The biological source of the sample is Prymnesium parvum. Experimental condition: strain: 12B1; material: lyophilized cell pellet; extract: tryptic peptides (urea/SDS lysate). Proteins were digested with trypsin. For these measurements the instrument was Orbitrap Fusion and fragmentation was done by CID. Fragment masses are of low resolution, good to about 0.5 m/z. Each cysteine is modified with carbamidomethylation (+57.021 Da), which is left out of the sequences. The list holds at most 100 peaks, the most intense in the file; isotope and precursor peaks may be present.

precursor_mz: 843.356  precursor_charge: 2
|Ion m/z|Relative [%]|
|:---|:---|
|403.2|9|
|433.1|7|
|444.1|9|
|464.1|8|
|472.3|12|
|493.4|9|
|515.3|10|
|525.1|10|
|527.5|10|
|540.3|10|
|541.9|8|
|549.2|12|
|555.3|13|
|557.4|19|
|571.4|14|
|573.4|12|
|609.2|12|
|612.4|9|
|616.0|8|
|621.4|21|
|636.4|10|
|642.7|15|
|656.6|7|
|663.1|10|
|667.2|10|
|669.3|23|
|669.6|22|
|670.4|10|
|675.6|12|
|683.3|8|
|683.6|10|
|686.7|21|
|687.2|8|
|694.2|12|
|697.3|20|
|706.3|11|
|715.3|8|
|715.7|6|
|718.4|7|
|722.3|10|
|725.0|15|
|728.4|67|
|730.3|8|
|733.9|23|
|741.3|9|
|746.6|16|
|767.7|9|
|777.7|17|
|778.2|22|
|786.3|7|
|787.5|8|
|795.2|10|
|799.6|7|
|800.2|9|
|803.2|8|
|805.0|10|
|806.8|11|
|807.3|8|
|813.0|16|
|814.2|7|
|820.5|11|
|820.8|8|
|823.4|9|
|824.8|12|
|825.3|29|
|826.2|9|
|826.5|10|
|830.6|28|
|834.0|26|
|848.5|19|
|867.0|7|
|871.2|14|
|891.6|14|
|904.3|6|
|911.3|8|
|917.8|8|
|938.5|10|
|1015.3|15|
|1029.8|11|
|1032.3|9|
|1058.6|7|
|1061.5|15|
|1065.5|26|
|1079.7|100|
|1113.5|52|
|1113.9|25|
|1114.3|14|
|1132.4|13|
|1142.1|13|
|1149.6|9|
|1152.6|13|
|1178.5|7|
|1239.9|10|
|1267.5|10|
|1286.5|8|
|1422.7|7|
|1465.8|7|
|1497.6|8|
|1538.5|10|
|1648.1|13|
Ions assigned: 663.1 -> y(5); 778.2 -> y(6) +D; 1079.7 -> y(9) +STL; 540.3 -> y(9)++; 1178.5 -> y(10) +V; 694.2 -> b(6); 795.2 -> b(7) +T; 1152.6 -> b(10) +LDE; 1267.5 -> b(11) +D; 403.2 -> b(3)-H2O
ID: EYQSVSTLDEDEDR
Confidence in the match: secure, 99%
Could also be: none
Modifications: none
Chemical formula: C68H104N18O32
Theoretical neutral mass: 1684.7064 Da
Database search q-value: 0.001
From protein: MORN repeat-containing protein 5 (AB1Y20_006182, A0AB34J2I4)
Location: 160-173
Species: Prymnesium parvum
Residues whose order the peaks leave open: E1-S4, E12-R14